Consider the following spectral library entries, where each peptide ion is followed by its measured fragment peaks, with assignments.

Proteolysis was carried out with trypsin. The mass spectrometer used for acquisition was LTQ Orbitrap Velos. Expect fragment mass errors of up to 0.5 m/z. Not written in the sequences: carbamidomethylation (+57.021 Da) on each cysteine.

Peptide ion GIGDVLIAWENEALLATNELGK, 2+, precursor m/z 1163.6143
	555.3 | 109 b6
	560.3 | 142 y5
	650.4 | 123 b7-H2O
	661.4 | 520 y6
	662.4 | 134 y6 13C
	668.3 | 284 b7
	721.4 | 121 b8-H2O
	732.4 | 1000 y7
	733.4 | 299 y7 13C
	739.4 | 326 b8
	740.4 | 122 b8 13C
	813.5 | 100
	845.5 | 743 y8
	846.5 | 303 y8 13C
	925.5 | 235 b9
	926.5 | 101 b9 13C
	958.6 | 489 y9
	959.6 | 205 y9 13C
	1029.5 | 406 y10
	1030.5 | 171 y10 13C
	1054.5 | 133 b10
	1055.5 | 104 b10 13C
	1134.4 | 102
	1136.3 | 96
	1141.6 | 158
	1144.7 | 94
	1145.7 | 131
	1146.7 | 212
	1147.6 | 119
	1149.8 | 166
	1272.7 | 433 y12
	1273.6 | 271 y12 13C
	1279.8 | 91
	1297.6 | 148 b12
	1298.7 | 144 b12 13C
	1368.5 | 240 b13
	1369.7 | 167 b13 13C
	1383.7 | 106 y13-H2O
	1384.8 | 93 y13-H2O 13C
	1401.7 | 570 y13
	1402.6 | 377 y13 13C
	1403.6 | 165
	1464.7 | 103 b14-NH3
	1481.7 | 280 b14
	1482.7 | 267 b14 13C
	1483.7 | 97
	1570.9 | 94
	1577.8 | 101 b15-NH3
	1587.8 | 718 y14
	1588.8 | 619 y14 13C
	1589.8 | 333
	1594.9 | 337 b15
	1595.8 | 240 b15 13C
	1596.8 | 140
	1658.8 | 856 y15
	1659.8 | 794 y15 13C
	1660.8 | 429
	1665.8 | 198 b16
	1666.8 | 178 b16 13C
	1667.8 | 113
	1771.9 | 234 y16
	1772.9 | 176 y16 13C
	1773.9 | 111
	1885.0 | 103 y17
How sure: 99%

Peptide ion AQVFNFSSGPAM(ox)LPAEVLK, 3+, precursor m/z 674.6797
	543.1 | 364 y10++
	547.3 | 89
	560.4 | 125 b5
	561.4 | 88
	571.5 | 250 y11++
	615.1 | 198 y12++
	618.5 | 106
	627.5 | 144 b12++
	630.5 | 106
	631.5 | 120
	632.5 | 125
	633.5 | 146
	640.4 | 139
	642.5 | 169
	643.5 | 123
	644.5 | 94
	645.6 | 100
	646.6 | 93
	647.6 | 146
	648.7 | 96
	651.7 | 89
	652.6 | 160
	653.6 | 263
	654.5 | 131
	655.8 | 167
	656.5 | 1000 y6
	657.5 | 475 y6 13C
	658.5 | 848 y13++
	659.5 | 219
	660.4 | 151
	661.3 | 122
	662.7 | 587
	663.5 | 296
	665.2 | 359
	666.1 | 119
	690.4 | 138
	707.4 | 354 b6
	708.4 | 188 b6 13C
	732.0 | 186 y14++
	746.5 | 91
	769.5 | 172 y7
	770.6 | 113
	780.6 | 100
	788.7 | 104
	789.6 | 178
	794.5 | 91 b7
	798.4 | 91
	815.8 | 186
	816.6 | 200
	817.5 | 160
	818.6 | 102
	862.7 | 189 y16++
	863.6 | 103
	881.7 | 200
	882.4 | 110
	888.7 | 122
	889.7 | 223
	890.7 | 114
	894.7 | 94
	903.3 | 156
	911.8 | 240
	912.6 | 318
	916.6 | 151 y8
	938.6 | 147 b9 or b18++
How sure: 99%

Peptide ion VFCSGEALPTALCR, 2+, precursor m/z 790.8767
	335.2 | 37 y2
	407.2 | 26 b3
	448.2 | 57 y3
	519.3 | 28 y4
	618.3 | 41
	620.3 | 19 y5
	642.3 | 25
	652.2 | 22 a6
	659.0 | 24
	662.3 | 18
	668.0 | 118 y12++
	680.3 | 71 b6
	681.4 | 18 b6 13C
	715.2 | 30
	716.4 | 19
	717.4 | 1000 y6
	718.4 | 293 y6 13C
	719.4 | 40
	722.8 | 25
	723.4 | 17
	733.3 | 44 b7-H2O
	734.3 | 19 b7-H2O 13C
	735.3 | 20
	736.4 | 28
	738.2 | 15
	741.2 | 23
	751.2 | 146 b7
	752.3 | 63 b7 13C
	755.5 | 58
	756.5 | 20
	765.3 | 29
	766.1 | 15
	768.1 | 15
	772.6 | 37
	773.4 | 50
	774.4 | 19
	778.8 | 24
	781.1 | 29
	819.4 | 22
	822.4 | 30
	830.5 | 210 y7
	831.4 | 82 y7 13C
	836.3 | 43
	837.4 | 24
	846.4 | 88 b8-H2O
	847.3 | 44 b8-H2O 13C
	864.3 | 512 b8
	865.4 | 177 b8 13C
	866.4 | 25
	901.4 | 180 y8
	902.4 | 70 y8 13C
	1030.5 | 40 y9
	1031.5 | 23 y9 13C
	1062.4 | 17
	1084.0 | 19
	1087.5 | 57 y10
	1088.5 | 28 y10 13C
	1133.5 | 39 b11
	1134.5 | 19 b11 13C
	1174.5 | 58 y11
	1175.5 | 31 y11 13C
	1246.6 | 37 b12
	1247.5 | 19 b12 13C
	1334.5 | 19
How sure: 99%

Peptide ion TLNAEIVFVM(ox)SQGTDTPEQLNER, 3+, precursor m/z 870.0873
	418.2 | 147 y3
	443.3 | 230 y7++
	511.2 | 119 b5-H2O
	529.3 | 119 b5
	609.3 | 184
	624.3 | 144 b6-H2O
	625.4 | 145
	642.3 | 277 b6
	659.4 | 132 y5
	723.4 | 293 b7-H2O
	724.3 | 275
	737.6 | 283
	738.5 | 140
	741.4 | 396 b7
	742.4 | 215 b7 13C
	802.5 | 208
	803.5 | 126
	811.5 | 568 y14++
	812.5 | 157
	825.2 | 200
	826.2 | 152
	828.6 | 127
	833.7 | 158
	834.5 | 310
	835.5 | 126
	836.5 | 118
	837.6 | 155
	838.8 | 173
	842.3 | 136
	843.2 | 143
	847.4 | 133
	848.7 | 190
	849.8 | 156
	851.3 | 317
	852.2 | 714
	853.1 | 581
	854.3 | 283
	855.4 | 115
	856.6 | 160
	858.0 | 371
	858.9 | 170
	860.1 | 244
	861.0 | 258 y15++
	885.5 | 654 y7
	886.4 | 282 y7 13C
	888.5 | 132 b8
	925.6 | 413
	926.6 | 121
	934.5 | 1000 y16++
	935.5 | 335
	969.5 | 144 y8-NH3 or b9-H2O
	970.5 | 116
	975.1 | 258
	975.9 | 144
	983.7 | 319 y17++
	984.5 | 367
	986.4 | 220 y8
	987.5 | 339 b9
	988.5 | 156 b9 13C
	1031.6 | 122
	1101.5 | 125 y9
	1134.7 | 144
	1188.7 | 169
	1189.7 | 135
How sure: 99%

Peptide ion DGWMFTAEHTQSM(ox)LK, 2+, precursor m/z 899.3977
	359.2 | 102 b3
	490.3 | 61 b4
	494.3 | 65 y4
	622.6 | 71
	637.3 | 55 b5
	653.4 | 50
	654.7 | 80
	655.7 | 62
	659.5 | 56
	720.5 | 132 y12++
	721.4 | 81
	723.5 | 129 y6
	738.4 | 58 b6
	778.6 | 51
	779.5 | 52
	782.3 | 51
	791.4 | 61 b7-H2O
	796.5 | 85
	810.6 | 67
	813.6 | 77 y13++
	814.5 | 51
	832.7 | 59
	833.7 | 65
	837.5 | 74
	840.7 | 54
	841.8 | 188 y14++
	842.6 | 256
	843.5 | 90
	846.6 | 60
	854.6 | 92
	855.5 | 196
	856.5 | 143
	858.7 | 209
	859.7 | 100
	860.5 | 223 y7
	861.6 | 114 y7 13C
	862.6 | 97
	863.6 | 52
	864.6 | 56
	865.5 | 61
	867.6 | 1000
	868.6 | 395
	869.5 | 56
	874.4 | 54
	877.2 | 72
	881.3 | 400
	882.3 | 366
	883.3 | 111
	889.8 | 190
	890.6 | 407 precursor-H2O++
	925.5 | 53
	989.5 | 170 y8
	990.5 | 86 y8 13C
	1060.6 | 137 y9
	1061.6 | 111 y9 13C
	1075.5 | 62 b9
	1161.5 | 235 y10
	1162.5 | 131 y10 13C
	1163.6 | 66
	1176.4 | 63 b10
	1304.6 | 59 b11
	1308.6 | 117 y11
	1309.7 | 88 y11 13C
	1310.7 | 51
How sure: 99%